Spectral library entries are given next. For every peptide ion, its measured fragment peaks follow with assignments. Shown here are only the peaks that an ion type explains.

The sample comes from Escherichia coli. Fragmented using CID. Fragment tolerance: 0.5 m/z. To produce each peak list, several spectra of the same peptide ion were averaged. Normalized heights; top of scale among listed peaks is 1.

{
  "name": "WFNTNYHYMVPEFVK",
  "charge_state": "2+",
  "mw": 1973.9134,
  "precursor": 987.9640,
  "mz": [393.30, 619.30, 620.30, 718.50, 764.30, 821.60, 849.50, 850.50, 946.40, 963.40, 1012.50, 1013.50, 1126.40, 1149.50, 1150.50, 1240.40, 1257.40, 1258.40, 1312.50, 1313.50, 1339.50, 1340.50, 1356.50, 1357.50, 1426.50, 1427.60, 1527.70],
  "intensity": [0.10, 1.00, 0.27, 0.23, 0.09, 0.23, 0.26, 0.11, 0.11, 0.14, 0.35, 0.17, 0.12, 0.49, 0.30, 0.11, 0.22, 0.17, 0.20, 0.16, 0.21, 0.19, 0.94, 0.68, 0.10, 0.11, 0.11],
  "assignment": ["y3", "y5", "y5 iso1", "y6", "y12^2", "y13^2", "y7", "y7 iso1", "b7-NH3", "b7", "y8", "y8 iso1", "b8", "y9", "y9 iso1", "b9-NH3", "b9", "b9 iso1", "y10", "y10 iso1", "b10-NH3", "b10-NH3 iso1", "b10", "b10 iso1", "y11", "y11 iso1", "y12"]
}
ID confidence: 99%

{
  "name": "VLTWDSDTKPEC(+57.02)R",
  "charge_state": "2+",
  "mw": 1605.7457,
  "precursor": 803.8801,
  "mz": [335.10, 496.90, 554.40, 561.20, 562.20, 597.20, 615.20, 647.40, 688.70, 689.20, 698.00, 754.50, 790.30, 791.30, 795.00, 900.30, 905.30, 918.20, 992.30, 993.30, 1028.30, 1046.30, 1107.40, 1108.50, 1272.30, 1273.40, 1293.30, 1394.30],
  "intensity": [0.29, 0.05, 0.05, 1.00, 0.21, 0.07, 0.07, 0.23, 0.09, 0.24, 0.76, 0.12, 0.72, 0.22, 0.29, 0.07, 0.08, 0.08, 0.40, 0.16, 0.06, 0.08, 0.22, 0.10, 0.10, 0.06, 0.07, 0.07],
  "assignment": ["y2", "y8^2", "y9^2", "y4", "y4 iso1", "b5-H2O", "b5", "y10^2", "y11-H2O^2", "y5", "y11^2", "y12^2", "y6", "y6 iso1", "parent-H2O^2", "b8-H2O", "y7", "b8", "y8", "y8 iso1", "b9-H2O", "b9", "y9", "y9 iso1", "b11", "b11 iso1", "y10", "y11"]
}
ID confidence: 99%

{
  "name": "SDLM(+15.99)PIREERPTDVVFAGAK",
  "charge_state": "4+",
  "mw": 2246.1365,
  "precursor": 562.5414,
  "mz": [463.30, 493.20, 494.10, 595.90, 645.00, 682.70, 721.00, 819.50, 828.60],
  "intensity": [0.02, 0.04, 0.01, 0.40, 0.30, 1.00, 0.13, 0.02, 0.05],
  "assignment": ["b4", "y5", "y5 iso1", "y16^3", "y17^3", "y18^3", "y19^3", "b14-H2O^2", "b14^2"]
}
ID confidence: 99%

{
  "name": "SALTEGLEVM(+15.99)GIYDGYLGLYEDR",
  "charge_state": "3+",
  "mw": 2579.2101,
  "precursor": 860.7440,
  "mz": [582.20, 583.30, 672.40, 682.50, 695.40, 752.30, 753.40, 801.40, 865.40, 890.70, 900.50, 906.00, 915.20, 943.60, 955.10, 1000.30, 1011.60, 1040.10, 1081.60, 1104.60, 1146.20, 1200.50, 1217.50, 1218.50],
  "intensity": [0.37, 0.10, 0.10, 0.12, 0.18, 1.00, 0.34, 0.10, 0.10, 0.12, 0.11, 0.13, 0.34, 0.32, 0.19, 0.30, 0.13, 0.12, 0.13, 0.12, 0.13, 0.10, 0.22, 0.12],
  "assignment": ["y4", "y4 iso1", "b7", "y11^2", "y5", "y6", "y6 iso1", "b8", "y7", "y15^2", "b9", "b17-H2O^2", "b17^2", "b18^2", "y16^2", "b19^2", "y17^2", "y18^2", "b20^2", "y19^2 or b11", "b21^2 or y20-H2O^2", "y10", "b12", "b12 iso1"]
}
ID confidence: 99%